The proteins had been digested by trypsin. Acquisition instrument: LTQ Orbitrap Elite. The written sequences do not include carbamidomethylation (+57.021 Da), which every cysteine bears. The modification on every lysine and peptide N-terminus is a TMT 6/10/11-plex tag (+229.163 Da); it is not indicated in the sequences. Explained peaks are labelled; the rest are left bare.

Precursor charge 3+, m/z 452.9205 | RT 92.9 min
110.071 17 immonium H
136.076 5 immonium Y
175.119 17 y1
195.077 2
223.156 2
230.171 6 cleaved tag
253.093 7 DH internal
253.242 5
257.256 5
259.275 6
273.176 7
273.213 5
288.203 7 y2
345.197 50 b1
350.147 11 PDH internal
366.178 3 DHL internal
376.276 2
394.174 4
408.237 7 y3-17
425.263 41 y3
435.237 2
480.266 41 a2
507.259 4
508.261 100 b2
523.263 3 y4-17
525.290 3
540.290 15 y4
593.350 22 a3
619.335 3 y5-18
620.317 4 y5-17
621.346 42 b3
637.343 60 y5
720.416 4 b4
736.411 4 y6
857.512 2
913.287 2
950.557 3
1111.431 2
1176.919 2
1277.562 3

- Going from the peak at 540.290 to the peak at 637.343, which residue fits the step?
  Between the peaks lies a gap of 97.053, matching proline (P), for which the residue mass is 97.053.

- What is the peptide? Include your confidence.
  * DYIVPDHLR 99%

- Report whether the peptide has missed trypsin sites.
  Missed cleavages: none.

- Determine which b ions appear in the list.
  b1, b2, b3 and b4.